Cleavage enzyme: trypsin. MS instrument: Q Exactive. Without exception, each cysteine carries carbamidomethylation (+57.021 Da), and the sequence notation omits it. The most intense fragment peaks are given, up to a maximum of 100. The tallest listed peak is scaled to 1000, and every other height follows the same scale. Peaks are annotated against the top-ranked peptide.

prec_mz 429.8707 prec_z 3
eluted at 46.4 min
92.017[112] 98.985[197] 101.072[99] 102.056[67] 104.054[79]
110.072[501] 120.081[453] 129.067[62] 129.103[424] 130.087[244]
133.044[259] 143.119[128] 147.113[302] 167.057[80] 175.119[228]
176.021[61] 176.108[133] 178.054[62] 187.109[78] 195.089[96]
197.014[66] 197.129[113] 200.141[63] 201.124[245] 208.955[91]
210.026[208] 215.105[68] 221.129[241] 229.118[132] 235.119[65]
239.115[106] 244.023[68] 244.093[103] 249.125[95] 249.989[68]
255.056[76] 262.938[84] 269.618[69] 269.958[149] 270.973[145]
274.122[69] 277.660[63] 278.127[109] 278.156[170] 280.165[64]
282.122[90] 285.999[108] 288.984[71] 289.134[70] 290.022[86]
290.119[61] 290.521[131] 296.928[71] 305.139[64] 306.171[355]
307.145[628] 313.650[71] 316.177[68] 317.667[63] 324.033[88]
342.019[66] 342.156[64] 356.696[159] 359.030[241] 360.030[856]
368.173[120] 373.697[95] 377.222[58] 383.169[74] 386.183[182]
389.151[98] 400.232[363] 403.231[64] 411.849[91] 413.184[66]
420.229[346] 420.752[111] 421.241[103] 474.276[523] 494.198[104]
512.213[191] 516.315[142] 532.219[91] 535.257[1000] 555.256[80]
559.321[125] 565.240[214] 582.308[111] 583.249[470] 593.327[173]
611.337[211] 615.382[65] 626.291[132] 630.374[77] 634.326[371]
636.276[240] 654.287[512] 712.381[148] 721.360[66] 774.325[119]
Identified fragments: {"147.113": "y1", "307.145": "y2", "420.229": "y3", "535.257": "y4", "634.326": "y5", "317.667": "y5²⁺", "282.122": "b3", "383.169": "b4", "512.213": "b5", "583.249": "b6", "654.287": "b7", "129.103": "y1-H2O", "130.087": "y1-NH3", "289.134": "y2-H2O", "290.119": "y2-NH3", "494.198": "b5-H2O", "565.240": "b6-H2O", "636.276": "b7-H2O", "368.173": "b8-H2O²⁺", "555.256": "a6", "626.291": "a7", "389.151": "internal DLC", "102.056": "imm(E)", "110.072": "imm(H)", "133.044": "imm(C(cam))"}
Rank 1: SGHTEAAVDLCK (confident, 99%)
PTMs: only the fixed ones | Formula: C52H86N16O20S | Theoretical neutral mass: 1286.5925 Da | Mass error: -1.7 ppm | Precursor neutral mass: 1286.590 Da | Order not shown by the fragments: S1-H3